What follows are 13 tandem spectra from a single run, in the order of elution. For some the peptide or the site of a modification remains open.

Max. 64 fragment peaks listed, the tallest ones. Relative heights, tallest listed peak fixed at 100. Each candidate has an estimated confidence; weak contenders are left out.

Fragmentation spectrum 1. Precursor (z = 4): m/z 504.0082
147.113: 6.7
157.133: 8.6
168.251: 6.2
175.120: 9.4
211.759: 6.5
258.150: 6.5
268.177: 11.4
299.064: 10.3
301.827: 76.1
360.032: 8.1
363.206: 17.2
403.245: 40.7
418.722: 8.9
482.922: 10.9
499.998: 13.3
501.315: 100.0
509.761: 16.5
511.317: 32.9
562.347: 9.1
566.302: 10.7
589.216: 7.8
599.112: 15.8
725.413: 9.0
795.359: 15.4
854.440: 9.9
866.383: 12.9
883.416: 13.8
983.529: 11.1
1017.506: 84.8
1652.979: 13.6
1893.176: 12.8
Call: KRPAEDDAIYESHPTKR
Estimated confidence: 90%
What each peak is:
175.120: y1
268.177: b2-17
363.206: y6^2
418.722: y7-18^2
501.315: y4
725.413: y6
795.359: b7-17
854.440: y7
866.383: b8-17
883.416: b8
1017.506: y8

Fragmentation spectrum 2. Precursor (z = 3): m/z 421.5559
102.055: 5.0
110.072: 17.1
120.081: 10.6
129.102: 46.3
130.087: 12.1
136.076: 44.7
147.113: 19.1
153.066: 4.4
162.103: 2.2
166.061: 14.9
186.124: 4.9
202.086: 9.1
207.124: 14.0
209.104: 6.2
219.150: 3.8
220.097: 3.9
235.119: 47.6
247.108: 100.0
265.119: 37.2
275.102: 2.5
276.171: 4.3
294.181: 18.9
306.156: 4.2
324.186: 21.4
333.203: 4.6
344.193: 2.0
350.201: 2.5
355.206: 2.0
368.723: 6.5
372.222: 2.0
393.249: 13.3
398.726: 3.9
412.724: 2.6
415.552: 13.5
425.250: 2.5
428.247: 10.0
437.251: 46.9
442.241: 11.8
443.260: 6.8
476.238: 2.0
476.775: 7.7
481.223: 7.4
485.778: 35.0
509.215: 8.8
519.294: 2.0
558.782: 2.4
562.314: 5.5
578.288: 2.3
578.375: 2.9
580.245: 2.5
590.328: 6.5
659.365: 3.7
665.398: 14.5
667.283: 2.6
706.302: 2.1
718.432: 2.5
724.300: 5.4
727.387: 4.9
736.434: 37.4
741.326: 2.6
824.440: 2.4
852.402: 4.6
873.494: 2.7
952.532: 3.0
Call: EYPHASGKVFK
Estimated confidence: 99%
What each peak is:
102.055: a1
110.072: immonium H
120.081: immonium F
129.102: y1-18
130.087: y1-17
136.076: immonium Y
147.113: y1
186.124: int(GK)
207.124: int(PH-28)
209.104: int(HA)
235.119: int(PH)
265.119: a2
275.102: b2-18
276.171: y2-18
294.181: y2
306.156: int(PHA)
324.186: y9^3
333.203: y6^2
344.193: int(ASGK)
368.723: y7^2
372.222: int(SGKV)
393.249: y3
415.552: p-18^3
428.247: y8-18^2
437.251: y8^2
476.238: b9-18^2
476.775: y9-18^2
485.778: y9^2
509.215: b4-18
558.782: b10^2
665.398: y6
667.283: b6-18
718.432: y7-18
724.300: b7-18
736.434: y7
852.402: b8-18
873.494: y8
952.532: y9-18

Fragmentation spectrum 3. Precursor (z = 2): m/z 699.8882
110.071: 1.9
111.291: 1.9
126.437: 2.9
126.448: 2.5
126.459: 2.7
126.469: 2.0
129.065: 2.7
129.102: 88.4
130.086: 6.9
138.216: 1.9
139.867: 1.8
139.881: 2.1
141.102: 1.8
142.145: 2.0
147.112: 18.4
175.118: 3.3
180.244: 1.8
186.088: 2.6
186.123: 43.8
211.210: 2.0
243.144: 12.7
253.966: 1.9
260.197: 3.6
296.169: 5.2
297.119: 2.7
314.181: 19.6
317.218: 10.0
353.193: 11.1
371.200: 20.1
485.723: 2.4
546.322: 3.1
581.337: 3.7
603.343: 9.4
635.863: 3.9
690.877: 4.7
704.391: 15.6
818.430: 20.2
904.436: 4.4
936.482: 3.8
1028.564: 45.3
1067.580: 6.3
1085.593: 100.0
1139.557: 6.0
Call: AGGKGPLNTGTQGIK
Estimated confidence: 99%
What each peak is:
129.065: b2
129.102: y1-18
130.086: y1-17
147.112: y1
186.088: b3
186.123: int(GK)
243.144: int(GGK)
260.197: y2
296.169: b4-18
314.181: b4
317.218: y3
353.193: b5-18
371.200: b5
546.322: y5
581.337: b7
603.343: y6
635.863: y13^2
690.877: p-18^2
704.391: y7
818.430: y8
936.482: b11-18
1028.564: y10
1067.580: y11-18
1085.593: y11

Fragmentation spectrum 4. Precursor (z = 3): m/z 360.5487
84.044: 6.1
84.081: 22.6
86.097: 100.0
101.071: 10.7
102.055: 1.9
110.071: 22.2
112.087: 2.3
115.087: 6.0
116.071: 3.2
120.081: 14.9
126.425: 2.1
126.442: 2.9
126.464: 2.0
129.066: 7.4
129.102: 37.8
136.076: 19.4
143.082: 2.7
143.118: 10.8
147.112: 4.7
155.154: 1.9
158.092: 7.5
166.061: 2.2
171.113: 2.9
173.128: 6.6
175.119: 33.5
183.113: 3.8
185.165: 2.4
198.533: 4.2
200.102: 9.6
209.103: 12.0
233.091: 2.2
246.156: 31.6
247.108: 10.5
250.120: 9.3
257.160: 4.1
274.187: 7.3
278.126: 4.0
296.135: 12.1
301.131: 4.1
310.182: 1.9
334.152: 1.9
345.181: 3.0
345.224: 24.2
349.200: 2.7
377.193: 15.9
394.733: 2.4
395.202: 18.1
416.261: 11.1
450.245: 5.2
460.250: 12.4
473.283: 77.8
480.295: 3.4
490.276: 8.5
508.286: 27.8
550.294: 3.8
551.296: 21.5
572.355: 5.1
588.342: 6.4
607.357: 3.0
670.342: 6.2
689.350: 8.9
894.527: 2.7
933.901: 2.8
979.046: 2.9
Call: AHSVLVGAAVR
Estimated confidence: 99%
What each peak is:
86.097: immonium L/I
101.071: int(GA-28)
110.071: immonium H
112.087: immonium R-17
115.087: int(AA-28)
129.066: int(GA)
143.082: int(AA)
143.118: int(AV-28)
158.092: y1-17
171.113: int(AV)
175.119: y1
200.102: int(GAA)
209.103: b2
257.160: y2-17
274.187: y2
278.126: b3-18
296.135: b3
345.224: y3
377.193: b4-18
395.202: b4
416.261: y4
473.283: y5
480.295: a5
490.276: b5-18
508.286: b5
572.355: y6
607.357: b6

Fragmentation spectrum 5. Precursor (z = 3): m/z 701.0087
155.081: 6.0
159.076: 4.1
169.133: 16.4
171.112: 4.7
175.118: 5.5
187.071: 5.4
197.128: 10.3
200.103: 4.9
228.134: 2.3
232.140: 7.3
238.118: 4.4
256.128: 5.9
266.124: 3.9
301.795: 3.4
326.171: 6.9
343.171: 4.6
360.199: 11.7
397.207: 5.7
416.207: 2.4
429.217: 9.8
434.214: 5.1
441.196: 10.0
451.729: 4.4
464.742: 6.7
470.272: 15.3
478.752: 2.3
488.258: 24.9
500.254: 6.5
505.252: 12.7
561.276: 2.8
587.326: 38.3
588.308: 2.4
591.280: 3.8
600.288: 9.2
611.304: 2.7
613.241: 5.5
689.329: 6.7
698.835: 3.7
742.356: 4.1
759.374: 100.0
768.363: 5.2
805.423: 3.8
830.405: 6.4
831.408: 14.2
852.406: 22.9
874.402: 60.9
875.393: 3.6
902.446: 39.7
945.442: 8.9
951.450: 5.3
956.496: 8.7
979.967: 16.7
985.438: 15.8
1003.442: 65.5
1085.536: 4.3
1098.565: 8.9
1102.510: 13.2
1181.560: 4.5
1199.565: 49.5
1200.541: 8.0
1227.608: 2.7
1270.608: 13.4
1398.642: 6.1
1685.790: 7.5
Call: AAGPTPAHQAPVENGDVQQGR picked at isotope +1
Estimated confidence: 90%
What each peak is:
175.118: y1
200.103: b3
232.140: y2
238.118: int(GPT-18)
256.128: int(GPT)
326.171: int(PVE)
343.171: y3-17
360.199: y3
397.207: int(APVE)
416.207: b9^2
434.214: int(PAHQ)
451.729: b10^2
488.258: y4
500.254: b11^2
505.252: int(PAHQA)
587.326: y5
591.280: y11-17^2
759.374: y7
831.408: b9
902.446: b10
985.438: y9-17
1098.565: b12
1181.560: y11-17
1227.608: b13
1685.790: y16-17

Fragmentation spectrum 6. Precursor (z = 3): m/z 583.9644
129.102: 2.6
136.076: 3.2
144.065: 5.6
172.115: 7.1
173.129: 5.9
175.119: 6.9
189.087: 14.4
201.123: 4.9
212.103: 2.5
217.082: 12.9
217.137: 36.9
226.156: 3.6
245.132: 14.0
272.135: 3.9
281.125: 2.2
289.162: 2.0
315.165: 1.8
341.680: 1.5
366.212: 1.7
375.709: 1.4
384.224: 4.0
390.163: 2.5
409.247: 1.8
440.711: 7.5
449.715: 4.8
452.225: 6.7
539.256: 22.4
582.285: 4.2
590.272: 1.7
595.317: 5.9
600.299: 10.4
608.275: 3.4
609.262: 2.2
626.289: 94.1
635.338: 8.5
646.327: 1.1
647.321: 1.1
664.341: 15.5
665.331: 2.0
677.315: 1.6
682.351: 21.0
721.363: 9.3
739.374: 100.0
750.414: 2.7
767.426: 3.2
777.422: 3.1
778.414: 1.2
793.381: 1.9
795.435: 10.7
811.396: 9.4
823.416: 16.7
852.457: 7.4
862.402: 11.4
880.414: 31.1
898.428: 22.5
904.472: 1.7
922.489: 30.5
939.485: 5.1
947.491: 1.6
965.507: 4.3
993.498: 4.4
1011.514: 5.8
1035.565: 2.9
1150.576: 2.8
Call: DTPKGTPNSILSSYNR
Estimated confidence: 99%
What each peak is:
136.076: immonium Y
173.129: int(SI-28)
175.119: y1
189.087: a2
201.123: int(SI)
212.103: int(PN)
217.082: b2
226.156: int(PK)
272.135: y2-17
289.162: y2
315.165: int(NSI)
384.224: int(TPKG)
440.711: b9-18^2
449.715: b9^2
452.225: y3
539.256: y4
582.285: b6-18
595.317: int(PKGTPN)
600.299: b6
608.275: y5-18
609.262: y5-17
626.289: y5
721.363: y6-18
739.374: y6
793.381: b8-18
811.396: b8
852.457: y7
880.414: b9-18
898.428: b9
939.485: y8
993.498: b10-18
1011.514: b10
1150.576: y10
Probable co-eluting peptide: MIVTSPEYVK (2+, m/z 583.81): b2 245.132, y3 409.247, y5 635.338, y7 823.416, y8 922.489

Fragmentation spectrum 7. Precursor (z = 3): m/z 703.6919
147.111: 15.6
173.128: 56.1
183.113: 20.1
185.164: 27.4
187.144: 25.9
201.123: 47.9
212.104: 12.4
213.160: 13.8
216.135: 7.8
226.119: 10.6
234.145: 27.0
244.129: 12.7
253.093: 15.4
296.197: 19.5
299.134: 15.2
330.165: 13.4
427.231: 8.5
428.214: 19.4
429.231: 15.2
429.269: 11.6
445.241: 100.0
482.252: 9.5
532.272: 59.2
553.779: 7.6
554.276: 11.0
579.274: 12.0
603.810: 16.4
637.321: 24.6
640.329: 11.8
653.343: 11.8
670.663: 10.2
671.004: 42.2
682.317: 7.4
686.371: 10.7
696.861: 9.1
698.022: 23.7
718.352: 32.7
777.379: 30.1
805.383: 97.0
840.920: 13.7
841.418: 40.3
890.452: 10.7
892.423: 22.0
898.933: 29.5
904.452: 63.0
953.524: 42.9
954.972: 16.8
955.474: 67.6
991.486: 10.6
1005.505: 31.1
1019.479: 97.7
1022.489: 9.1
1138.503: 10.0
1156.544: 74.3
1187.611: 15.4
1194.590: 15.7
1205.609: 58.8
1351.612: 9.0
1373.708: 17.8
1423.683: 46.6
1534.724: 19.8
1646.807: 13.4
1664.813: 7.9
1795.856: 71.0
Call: VTLDKEGPIHDVSWSPNSK
Estimated confidence: 99%
What each peak is:
147.111: y1
173.128: a2
183.113: b2-18
201.123: b2
212.104: int(PN)
216.135: y2-18
234.145: y2
244.129: int(DK)
253.093: int(HD)
296.197: b3-18
299.134: int(SPN)
330.165: int(TLD)
427.231: y4-18
428.214: y4-17
429.231: b4
445.241: y4
532.272: y5
686.371: b6
698.022: p-17^3
718.352: y6
805.383: y7
840.920: y15^2
904.452: y8
953.524: b9
954.972: y17^2
1005.505: y18^2
1019.479: y9
1156.544: y10
1187.611: b11-18
1205.609: b11
1373.708: b13-18
1423.683: y13
1534.724: y14-18
1646.807: b15-18
1664.813: b15
1795.856: y16

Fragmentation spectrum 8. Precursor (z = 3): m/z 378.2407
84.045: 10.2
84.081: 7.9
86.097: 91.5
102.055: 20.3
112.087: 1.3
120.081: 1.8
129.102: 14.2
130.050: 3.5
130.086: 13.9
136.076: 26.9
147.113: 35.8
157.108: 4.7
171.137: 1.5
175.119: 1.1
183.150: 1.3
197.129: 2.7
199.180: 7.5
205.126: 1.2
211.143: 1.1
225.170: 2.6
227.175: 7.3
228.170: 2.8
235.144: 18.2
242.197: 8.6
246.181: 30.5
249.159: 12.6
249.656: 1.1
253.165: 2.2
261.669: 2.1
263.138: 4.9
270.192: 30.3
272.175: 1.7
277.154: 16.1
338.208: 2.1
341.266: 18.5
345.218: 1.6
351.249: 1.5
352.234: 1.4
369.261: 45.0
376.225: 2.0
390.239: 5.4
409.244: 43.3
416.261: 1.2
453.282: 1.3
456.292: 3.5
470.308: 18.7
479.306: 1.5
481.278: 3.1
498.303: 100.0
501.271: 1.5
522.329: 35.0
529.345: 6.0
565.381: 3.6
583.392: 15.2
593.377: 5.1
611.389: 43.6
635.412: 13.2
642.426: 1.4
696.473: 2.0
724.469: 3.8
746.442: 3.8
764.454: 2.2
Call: RLVELLYVK
Estimated confidence: 99%
What each peak is:
84.045: immonium E-18
84.081: immonium K-17
86.097: immonium L/I
102.055: immonium E
112.087: immonium R-17
129.102: y1-18
130.086: y1-17
136.076: immonium Y
147.113: y1
199.180: int(LL-28)
205.126: y3^2
227.175: int(LL)
228.170: y2-18
235.144: int(YV-28)
242.197: a2
246.181: y2
249.159: int(LY-28)
249.656: b4^2
253.165: b2-17
261.669: y4^2
263.138: int(YV)
270.192: b2
277.154: int(LY)
341.266: a3
351.249: b3-18
352.234: b3-17
369.261: b3
376.225: int(LYV)
390.239: int(LLY)
409.244: y3
470.308: a4
481.278: b4-17
498.303: b4
522.329: y4
583.392: a5
593.377: b5-18
611.389: b5
635.412: y5
696.473: a6
724.469: b6
746.442: y6-18
764.454: y6

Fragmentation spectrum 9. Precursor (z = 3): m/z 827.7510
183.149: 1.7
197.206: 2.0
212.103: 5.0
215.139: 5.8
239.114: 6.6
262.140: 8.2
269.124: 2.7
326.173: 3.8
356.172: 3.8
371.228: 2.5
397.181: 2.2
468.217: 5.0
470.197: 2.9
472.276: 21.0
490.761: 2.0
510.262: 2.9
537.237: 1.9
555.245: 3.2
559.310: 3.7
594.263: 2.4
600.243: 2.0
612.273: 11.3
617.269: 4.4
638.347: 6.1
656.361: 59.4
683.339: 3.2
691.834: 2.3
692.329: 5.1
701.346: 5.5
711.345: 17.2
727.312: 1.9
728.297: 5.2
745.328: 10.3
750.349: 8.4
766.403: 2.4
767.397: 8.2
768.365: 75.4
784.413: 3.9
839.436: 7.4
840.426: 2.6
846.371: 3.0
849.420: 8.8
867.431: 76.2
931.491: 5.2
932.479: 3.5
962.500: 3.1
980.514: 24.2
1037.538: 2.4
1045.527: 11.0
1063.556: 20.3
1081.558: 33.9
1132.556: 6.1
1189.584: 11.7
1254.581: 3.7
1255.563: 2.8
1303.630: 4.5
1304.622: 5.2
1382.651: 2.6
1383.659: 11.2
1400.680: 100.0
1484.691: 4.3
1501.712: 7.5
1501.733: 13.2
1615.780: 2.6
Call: HTSAASGVGVLTPNGSNFQPSPIDK
Estimated confidence: 99%
What each peak is:
212.103: int(PN)
215.139: int(LT)
239.114: b2
262.140: y2
269.124: b6-18^2
326.173: int(PID)
356.172: b8^2
371.228: int(GVLT)
397.181: b4
468.217: b5
470.197: int(PNGSN)
472.276: y4
490.761: b11^2
537.237: b6-18
555.245: b6
559.310: y5
594.263: b7-18
612.273: b7
617.269: int(PNGSNF)
638.347: y6-18
656.361: y6
691.834: y13-18^2
692.329: y13-17^2
711.345: b8
750.349: b9-18
766.403: y7-18
767.397: y7-17
768.365: b9
784.413: y7
839.436: a10
840.426: b18-18^2
849.420: b18^2
867.431: b10
931.491: y8
962.500: b11-18
980.514: b11
1045.527: y9
1063.556: b12-18
1081.558: b12
1132.556: y10
1189.584: y11
1303.630: y12
1304.622: y12 13C
1382.651: y13-18
1383.659: y13-17
1400.680: y13
1484.691: y14-17
1501.733: y14

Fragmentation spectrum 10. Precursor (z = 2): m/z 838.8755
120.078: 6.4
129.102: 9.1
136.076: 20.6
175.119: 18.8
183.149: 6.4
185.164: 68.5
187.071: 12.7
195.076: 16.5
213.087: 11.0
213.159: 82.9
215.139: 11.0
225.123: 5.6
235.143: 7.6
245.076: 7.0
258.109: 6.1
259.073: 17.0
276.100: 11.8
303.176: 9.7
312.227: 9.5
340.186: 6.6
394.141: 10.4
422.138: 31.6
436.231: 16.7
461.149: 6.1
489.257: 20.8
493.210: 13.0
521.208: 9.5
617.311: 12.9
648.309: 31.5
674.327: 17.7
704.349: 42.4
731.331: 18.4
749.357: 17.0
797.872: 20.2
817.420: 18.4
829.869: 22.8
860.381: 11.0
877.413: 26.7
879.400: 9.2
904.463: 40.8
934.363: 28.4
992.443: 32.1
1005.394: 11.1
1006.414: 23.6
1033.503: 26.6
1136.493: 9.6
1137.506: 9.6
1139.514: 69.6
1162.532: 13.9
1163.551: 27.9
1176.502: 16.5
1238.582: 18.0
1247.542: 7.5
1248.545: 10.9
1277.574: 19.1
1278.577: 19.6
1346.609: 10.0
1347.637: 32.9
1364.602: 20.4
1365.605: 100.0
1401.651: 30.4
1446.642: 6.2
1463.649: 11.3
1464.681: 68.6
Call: QM(+15.99)YVFDQTPDNFR
Estimated confidence: 99%
What each peak is:
120.078: immonium F
136.076: immonium Y
175.119: y1
259.073: b2-17
276.100: b2
422.138: b3-17
436.231: y3
521.208: b4-17
648.309: y5
749.357: y6
829.869: p-18^2
860.381: y7-17
877.413: y7
992.443: y8
1139.514: y9
1238.582: y10
1401.651: y11

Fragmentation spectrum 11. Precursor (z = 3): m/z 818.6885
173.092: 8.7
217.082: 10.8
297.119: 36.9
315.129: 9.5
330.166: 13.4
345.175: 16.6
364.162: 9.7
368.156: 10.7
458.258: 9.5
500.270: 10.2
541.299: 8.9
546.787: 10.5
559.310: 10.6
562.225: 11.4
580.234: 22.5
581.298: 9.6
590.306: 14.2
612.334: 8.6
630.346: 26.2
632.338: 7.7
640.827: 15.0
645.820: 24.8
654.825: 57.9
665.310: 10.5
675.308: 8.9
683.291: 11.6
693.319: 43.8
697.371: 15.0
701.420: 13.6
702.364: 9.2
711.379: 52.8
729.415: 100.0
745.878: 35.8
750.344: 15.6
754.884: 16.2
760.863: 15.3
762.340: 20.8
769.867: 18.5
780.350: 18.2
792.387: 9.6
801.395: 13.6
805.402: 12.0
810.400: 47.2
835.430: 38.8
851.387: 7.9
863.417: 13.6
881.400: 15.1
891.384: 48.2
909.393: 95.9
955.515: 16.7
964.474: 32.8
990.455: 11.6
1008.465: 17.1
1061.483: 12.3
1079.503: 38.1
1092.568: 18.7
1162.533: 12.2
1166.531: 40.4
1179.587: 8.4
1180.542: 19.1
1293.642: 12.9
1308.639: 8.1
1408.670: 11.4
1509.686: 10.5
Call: EANAGPNLDM(+15.99)QMSDEGFNQEIK
Estimated confidence: 35%
Not ruled out: EANAGPNLDMQM(+15.99)SDEGFNQEIK (25%)
Localization is not certain.
What each peak is (best match):
173.092: a2
297.119: b3-18
315.129: b3
368.156: b4-18
500.270: y4-17
750.344: b8-17
835.430: y7
964.474: y8
1061.483: y9-18
1079.503: y9
1166.531: y10

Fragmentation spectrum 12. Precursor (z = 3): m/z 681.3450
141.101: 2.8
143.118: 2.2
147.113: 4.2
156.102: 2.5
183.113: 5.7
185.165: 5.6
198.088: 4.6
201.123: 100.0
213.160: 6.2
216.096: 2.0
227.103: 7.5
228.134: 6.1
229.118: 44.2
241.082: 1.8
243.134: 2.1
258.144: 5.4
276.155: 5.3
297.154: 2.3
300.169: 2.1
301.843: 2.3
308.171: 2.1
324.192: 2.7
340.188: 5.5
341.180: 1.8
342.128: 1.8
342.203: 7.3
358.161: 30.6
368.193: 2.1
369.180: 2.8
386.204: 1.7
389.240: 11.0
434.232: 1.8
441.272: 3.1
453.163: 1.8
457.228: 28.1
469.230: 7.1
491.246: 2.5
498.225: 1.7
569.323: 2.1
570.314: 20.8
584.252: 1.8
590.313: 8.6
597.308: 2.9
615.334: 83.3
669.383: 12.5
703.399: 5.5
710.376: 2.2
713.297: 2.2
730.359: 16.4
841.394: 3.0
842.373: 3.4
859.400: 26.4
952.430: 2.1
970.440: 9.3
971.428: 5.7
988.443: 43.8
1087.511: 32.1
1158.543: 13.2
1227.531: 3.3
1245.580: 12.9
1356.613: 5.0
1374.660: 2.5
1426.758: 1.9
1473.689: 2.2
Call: DIEVLVQSAVEEDPELEK
Estimated confidence: 99%
What each peak is:
147.113: y1
185.165: int(VL-28)
198.088: int(QS-18)
201.123: a2
213.160: int(VL)
216.096: int(QS)
227.103: int(PE)
228.134: int(VQ)
229.118: b2
243.134: int(IE)
258.144: y2-18
276.155: y2
308.171: y5^2
324.192: int(IEV-18)
340.188: int(PEL)
342.128: int(EDP)
342.203: int(IEV)
358.161: b3
386.204: int(VQSA)
389.240: y3
441.272: int(EVLV)
457.228: b4
469.230: int(PELE)
570.314: b5
615.334: y5
669.383: b6
730.359: y6
841.394: y7-18
842.373: y7-17
859.400: y7
970.440: y8-18
971.428: y8-17
988.443: y8
1087.511: y9
1158.543: y10
1245.580: y11
1356.613: y12-17

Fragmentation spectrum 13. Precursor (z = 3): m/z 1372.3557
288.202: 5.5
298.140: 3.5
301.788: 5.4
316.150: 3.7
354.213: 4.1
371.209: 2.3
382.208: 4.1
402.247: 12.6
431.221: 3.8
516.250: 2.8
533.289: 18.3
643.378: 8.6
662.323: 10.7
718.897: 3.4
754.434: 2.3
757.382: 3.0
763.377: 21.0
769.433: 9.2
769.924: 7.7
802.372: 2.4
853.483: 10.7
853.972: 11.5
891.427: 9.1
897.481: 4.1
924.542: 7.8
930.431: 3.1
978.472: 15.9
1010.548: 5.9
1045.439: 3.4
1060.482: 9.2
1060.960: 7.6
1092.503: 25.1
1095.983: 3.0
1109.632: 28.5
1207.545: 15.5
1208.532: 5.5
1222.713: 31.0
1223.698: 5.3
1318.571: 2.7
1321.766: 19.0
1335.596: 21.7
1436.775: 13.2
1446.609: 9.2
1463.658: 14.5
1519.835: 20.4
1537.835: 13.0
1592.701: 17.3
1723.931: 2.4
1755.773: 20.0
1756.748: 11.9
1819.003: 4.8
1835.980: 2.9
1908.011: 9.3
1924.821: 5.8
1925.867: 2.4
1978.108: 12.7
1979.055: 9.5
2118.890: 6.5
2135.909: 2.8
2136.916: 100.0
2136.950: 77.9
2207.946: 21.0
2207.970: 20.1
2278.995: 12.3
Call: VLSTGGKPIANAIVDTWLAAPNGLYEQQDNSQTEMNLR
Estimated confidence: 99%
What each peak is:
288.202: y2
298.140: int(VDT-18)
316.150: int(VDT)
371.209: int(WLA)
382.208: int(PNGL)
402.247: y3
516.250: y4-17
533.289: y4
643.378: b7
662.323: y5
718.897: b15^2
763.377: y6
769.433: b16^2
853.483: b17-18^2
853.972: b17-17^2
891.427: y7
924.542: b10
978.472: y8
1060.482: y18-17^2
1092.503: y9
1095.983: y19-17^2
1109.632: b12
1207.545: y10
1222.713: b13
1318.571: y11-17
1321.766: b14
1335.596: y11
1446.609: y12-17
1463.658: y12
1519.835: b16-18
1537.835: b16
1592.701: y13
1723.931: b17
1755.773: y14
1819.003: b18-18
1925.867: y16
2136.950: y18
2207.970: y19
2278.995: y20

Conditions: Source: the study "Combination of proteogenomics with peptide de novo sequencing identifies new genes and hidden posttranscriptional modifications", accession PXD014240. The biological source of the sample is Sordaria macrospora. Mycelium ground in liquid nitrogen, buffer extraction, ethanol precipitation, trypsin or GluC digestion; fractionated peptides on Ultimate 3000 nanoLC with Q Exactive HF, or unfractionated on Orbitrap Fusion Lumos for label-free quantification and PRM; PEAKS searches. The sample: strain: R19027 (wild type); genotype: wild type; genome: PRJNA391581; material: mycelium; time: 7 days; medium: BMM liquid medium; method: trypsin digestion, pH 8. Digest: trypsin.